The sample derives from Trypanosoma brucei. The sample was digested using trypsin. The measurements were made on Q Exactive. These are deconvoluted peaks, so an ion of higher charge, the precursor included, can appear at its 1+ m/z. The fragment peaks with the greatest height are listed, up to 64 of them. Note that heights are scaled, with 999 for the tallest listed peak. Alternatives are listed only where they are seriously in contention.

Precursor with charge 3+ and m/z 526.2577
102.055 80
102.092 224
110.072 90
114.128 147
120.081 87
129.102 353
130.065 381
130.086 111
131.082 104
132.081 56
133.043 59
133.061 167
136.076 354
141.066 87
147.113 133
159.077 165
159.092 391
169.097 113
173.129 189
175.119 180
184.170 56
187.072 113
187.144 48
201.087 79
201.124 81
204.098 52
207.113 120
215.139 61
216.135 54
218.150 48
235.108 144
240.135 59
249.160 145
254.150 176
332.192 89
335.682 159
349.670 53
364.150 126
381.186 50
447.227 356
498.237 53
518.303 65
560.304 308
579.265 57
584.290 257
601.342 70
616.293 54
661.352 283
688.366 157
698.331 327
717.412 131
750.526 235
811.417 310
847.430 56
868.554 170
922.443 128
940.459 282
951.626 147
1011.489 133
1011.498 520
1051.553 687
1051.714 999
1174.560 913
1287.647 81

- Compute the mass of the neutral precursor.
  M = (m/z − 1.00728) × 3 = 1575.751 Da.

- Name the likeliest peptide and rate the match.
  {"SKEEAANWTLDNAK": "secure, 99%"}

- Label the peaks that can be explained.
  147.11 [y1], 218.15 [y2], 332.19 [y3], 560.30 [y5], 661.35 [y6], 847.43 [y7], 216.14 [b2], 616.29 [b6], 129.10 [y1-H2O], 130.09 [y1-NH3], 201.12 [y2-NH3], 102.06 [Imm-E], 159.09 [Imm-W]

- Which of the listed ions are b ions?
  b2 and b6.

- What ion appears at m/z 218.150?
  That peak, m/z 218.150, is y2: the last 2 residues (AK), charge 1+.